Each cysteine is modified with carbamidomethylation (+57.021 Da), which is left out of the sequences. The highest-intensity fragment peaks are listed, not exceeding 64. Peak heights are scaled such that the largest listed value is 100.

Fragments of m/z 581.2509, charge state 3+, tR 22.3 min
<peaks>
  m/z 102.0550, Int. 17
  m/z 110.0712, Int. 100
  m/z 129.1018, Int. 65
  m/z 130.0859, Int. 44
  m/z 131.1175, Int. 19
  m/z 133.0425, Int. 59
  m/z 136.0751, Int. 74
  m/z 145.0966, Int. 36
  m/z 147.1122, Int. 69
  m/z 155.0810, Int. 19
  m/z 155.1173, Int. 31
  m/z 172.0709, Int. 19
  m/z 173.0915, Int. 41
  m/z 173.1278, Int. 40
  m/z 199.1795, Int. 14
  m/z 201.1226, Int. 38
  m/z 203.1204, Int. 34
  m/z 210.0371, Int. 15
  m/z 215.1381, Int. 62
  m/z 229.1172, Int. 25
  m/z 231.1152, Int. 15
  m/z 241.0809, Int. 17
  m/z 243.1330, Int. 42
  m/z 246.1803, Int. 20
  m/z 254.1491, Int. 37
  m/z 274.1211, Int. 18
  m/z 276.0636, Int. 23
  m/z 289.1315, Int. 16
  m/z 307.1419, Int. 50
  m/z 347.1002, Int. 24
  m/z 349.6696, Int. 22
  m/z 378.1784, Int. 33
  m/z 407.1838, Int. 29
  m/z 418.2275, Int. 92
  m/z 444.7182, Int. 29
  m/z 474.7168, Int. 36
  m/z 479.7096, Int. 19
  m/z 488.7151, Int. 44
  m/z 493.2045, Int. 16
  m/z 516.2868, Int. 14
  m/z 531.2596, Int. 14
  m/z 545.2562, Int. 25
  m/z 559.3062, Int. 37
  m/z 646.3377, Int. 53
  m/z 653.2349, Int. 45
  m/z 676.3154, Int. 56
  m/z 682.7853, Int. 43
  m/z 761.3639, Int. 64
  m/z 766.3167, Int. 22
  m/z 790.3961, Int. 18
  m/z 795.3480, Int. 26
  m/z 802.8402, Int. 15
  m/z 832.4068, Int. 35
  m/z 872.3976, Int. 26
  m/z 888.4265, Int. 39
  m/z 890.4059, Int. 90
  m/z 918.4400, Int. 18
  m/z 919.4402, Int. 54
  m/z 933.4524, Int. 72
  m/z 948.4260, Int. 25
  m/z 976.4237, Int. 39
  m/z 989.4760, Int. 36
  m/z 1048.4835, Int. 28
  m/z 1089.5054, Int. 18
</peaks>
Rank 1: HDRPGYSYICDACK
Reliability: very strong, 99%
Mods: only the fixed ones; Precursor error: -2.3 ppm; Explained intensity: 39%; Backbone bonds with an ion: 8 of 13; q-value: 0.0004; Protein match: Uncharacterized protein LOC116297682 (LOC116297682, A0A6P8HZL6); Position in protein: 73-86; Neutral mass: 1740.731 Da
Ion assignments: 110.0712 H immonium; 129.1018 y1-H2O; 130.0859 y1-NH3; 133.0425 C(cam) immonium; 136.0751 Y immonium; 147.1122 y1; 289.1315 y2-H2O; 307.1419 y2; 347.1002 int. CDA; 378.1784 y3; 407.1838 b7²⁺; 479.7096 b8-H2O²⁺; 488.7151 b8²⁺; 493.2045 y4; 545.2562 b9²⁺; 653.2349 y5; 682.7853 b11²⁺; 766.3167 y6; 795.3480 b7-H2O; 802.8402 y13²⁺; 948.4260 a8; 976.4237 b8; 1089.5054 b9

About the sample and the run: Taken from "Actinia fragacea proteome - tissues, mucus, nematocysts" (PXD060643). The sample was prepared from Actinia fragacea. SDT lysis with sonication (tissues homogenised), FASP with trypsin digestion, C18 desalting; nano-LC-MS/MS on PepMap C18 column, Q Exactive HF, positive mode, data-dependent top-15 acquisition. Sample details: extract: SDT buffer protein extract, trypsin digest. Enzyme: trypsin. Mass spectrometer Q Exactive HF, fragmentation HCD.